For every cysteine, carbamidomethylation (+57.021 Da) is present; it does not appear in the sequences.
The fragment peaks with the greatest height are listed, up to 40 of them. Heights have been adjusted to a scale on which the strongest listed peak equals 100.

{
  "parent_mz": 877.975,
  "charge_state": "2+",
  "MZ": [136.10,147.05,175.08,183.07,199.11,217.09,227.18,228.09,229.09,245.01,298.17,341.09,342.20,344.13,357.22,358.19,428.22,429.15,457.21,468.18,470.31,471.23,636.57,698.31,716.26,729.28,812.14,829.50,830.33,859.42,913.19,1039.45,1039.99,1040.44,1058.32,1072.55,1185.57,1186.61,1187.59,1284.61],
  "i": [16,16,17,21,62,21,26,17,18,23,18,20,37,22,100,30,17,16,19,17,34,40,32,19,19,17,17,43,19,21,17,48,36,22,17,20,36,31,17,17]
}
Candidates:
1) LLDEVNELTEELPLK: high, 99%
Modifications: none
Elemental formula: C78H131N17O28
Calculated mass: 1753.9349 Da
Explained intensity: 47%
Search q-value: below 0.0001
Taxon: Trichodesmium erythraeum
Precursor neutral mass: 1753.935 Da
Peak identities: 147.05 = y1 +K, 357.22 = y3 +PL, 470.31 = y4 +L, 829.50 = y7 +TEE, 1185.57 = y10 +NEL, 1284.61 = y11 +V, 227.18 = b2 +LL, 342.20 = b3 +D, 471.23 = b4 +E, 199.11 = a2, 358.19 = y3 iso1, 830.33 = y7 iso1, 1186.61 = y10 iso1

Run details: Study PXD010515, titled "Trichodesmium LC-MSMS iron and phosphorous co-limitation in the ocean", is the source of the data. Biological source: Trichodesmium erythraeum IMS101. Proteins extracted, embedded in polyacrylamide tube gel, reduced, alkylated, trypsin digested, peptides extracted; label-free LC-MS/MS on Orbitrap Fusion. The sample: strain: IMS101. Cleavage enzyme: trypsin. Spectra from Orbitrap Fusion. Fragment tolerance: 0.5 m/z.